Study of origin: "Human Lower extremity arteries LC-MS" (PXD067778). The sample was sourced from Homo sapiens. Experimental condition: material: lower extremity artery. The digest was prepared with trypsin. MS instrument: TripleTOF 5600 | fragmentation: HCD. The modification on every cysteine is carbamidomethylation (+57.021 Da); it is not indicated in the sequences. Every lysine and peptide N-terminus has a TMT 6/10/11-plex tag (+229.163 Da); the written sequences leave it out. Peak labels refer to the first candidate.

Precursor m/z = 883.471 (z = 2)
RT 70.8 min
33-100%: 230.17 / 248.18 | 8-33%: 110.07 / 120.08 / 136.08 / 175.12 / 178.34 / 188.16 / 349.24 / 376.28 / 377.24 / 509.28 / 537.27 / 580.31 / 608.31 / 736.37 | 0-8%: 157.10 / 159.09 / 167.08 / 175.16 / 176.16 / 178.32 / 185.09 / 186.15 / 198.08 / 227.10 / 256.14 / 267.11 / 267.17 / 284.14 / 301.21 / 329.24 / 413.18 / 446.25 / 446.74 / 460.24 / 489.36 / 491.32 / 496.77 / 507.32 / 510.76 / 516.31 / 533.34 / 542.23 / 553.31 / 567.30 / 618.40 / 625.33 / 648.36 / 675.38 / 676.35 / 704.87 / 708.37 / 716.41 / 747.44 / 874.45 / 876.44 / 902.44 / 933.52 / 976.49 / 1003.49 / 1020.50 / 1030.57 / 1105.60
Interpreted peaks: 376.28 -> y1+ +K; 489.36 -> y2+ +I; 618.40 -> y3+ +E; 747.44 -> y4+ +E; 933.52 -> y5+ +W; 1030.57 -> y6+ +P; 377.24 -> b1+ +F; 537.27 -> b2+ +C; 608.31 -> b3+ +A; 736.37 -> b4+ +Q; 349.24 -> a1+; 509.28 -> a2+; 580.31 -> a3+; 708.37 -> a4+; 413.18 -> int(PWE); 542.23 -> int(PWEE); 120.08 -> F immonium; 159.09 -> W immonium; 230.17 -> whole tag
Likeliest peptide: FCAQPWEEIK
Estimated confidence: 99%
Modifications: only the fixed ones; Monoisotopic mass: 1764.9275 Da; Matched intensity: 47%; Cleavages seen: 9 of 9; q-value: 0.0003; Source protein: Ectonucleoside triphosphate diphosphohydrolase 1 (ENTPD1, P49961); Species: Homo sapiens; Precursor neutral mass: 1764.927 Da; Order taken from the database: none